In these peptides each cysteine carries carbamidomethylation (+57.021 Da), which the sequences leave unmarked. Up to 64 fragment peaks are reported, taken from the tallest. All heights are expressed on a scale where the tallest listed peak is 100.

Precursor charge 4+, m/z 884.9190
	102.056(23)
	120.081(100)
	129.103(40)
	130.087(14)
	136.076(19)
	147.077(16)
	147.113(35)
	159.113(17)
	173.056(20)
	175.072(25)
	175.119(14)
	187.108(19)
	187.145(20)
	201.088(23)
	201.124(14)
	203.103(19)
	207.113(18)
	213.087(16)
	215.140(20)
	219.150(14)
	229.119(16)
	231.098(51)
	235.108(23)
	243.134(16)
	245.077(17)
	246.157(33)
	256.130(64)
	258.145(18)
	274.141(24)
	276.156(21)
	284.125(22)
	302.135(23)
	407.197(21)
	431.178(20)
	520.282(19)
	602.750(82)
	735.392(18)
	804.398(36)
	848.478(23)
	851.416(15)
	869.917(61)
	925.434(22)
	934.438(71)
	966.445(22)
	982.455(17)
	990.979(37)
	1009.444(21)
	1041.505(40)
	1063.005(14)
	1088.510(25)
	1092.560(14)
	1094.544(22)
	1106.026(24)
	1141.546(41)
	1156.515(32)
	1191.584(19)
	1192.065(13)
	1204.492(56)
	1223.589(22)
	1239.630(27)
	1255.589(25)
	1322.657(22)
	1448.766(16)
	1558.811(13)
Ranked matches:
1. SSVFDEDKTFVAETLEMGEVVEKDTTELMEK (confidence 0.99)
PTMs: none
Theoretical neutral mass: 3535.6474 Da
Matched intensity: 73%
Bond coverage: 20 of 30
Species: Homo sapiens
Measured neutral mass: 3535.647 Da
Stretches of unproven order: F4-T9, G18-V20, T25-E27
What each peak is: 102.056 [E immonium], 120.081 [F immonium], 129.103 [y1-H2O], 130.087 [y1-NH3], 147.077 [a2], 147.113 [y1], 159.113 [internal SV-CO], 175.072 [b2], 187.108 [internal SV], 187.145 [internal TL-CO], 201.088 [internal AE], 201.124 [internal EV-CO], 203.103 [internal TT], 213.087 [internal ET-H2O], 215.140 [internal TL], 229.119 [internal EV], 231.098 [internal ET], 243.134 [internal LE], 245.077 [internal DE], 256.130 [b3-H2O], 258.145 [y2-H2O], 274.141 [b3], 276.156 [y2], 284.125 [internal AET-H2O], 302.135 [internal AET], 407.197 [y3], 520.282 [y4], 804.398 [y14++], 851.416 [y7], 869.917 [y15++], 925.434 [y16-H2O++], 934.438 [y16++], 966.445 [y8], 990.979 [y17++], 1009.444 [b9], 1041.505 [y18++], 1088.510 [y28+++], 1094.544 [y9], 1106.026 [y19++], 1141.546 [y20++], 1156.515 [b10], 1223.589 [y10], 1255.589 [b11], 1322.657 [y11]

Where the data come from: The sample was prepared from Homo sapiens. Sample conditions: material: bladder tissue; method: LC-MS/MS, Q Exactive HF. The peptides result from digestion with trypsin. Fragmentation method: HCD.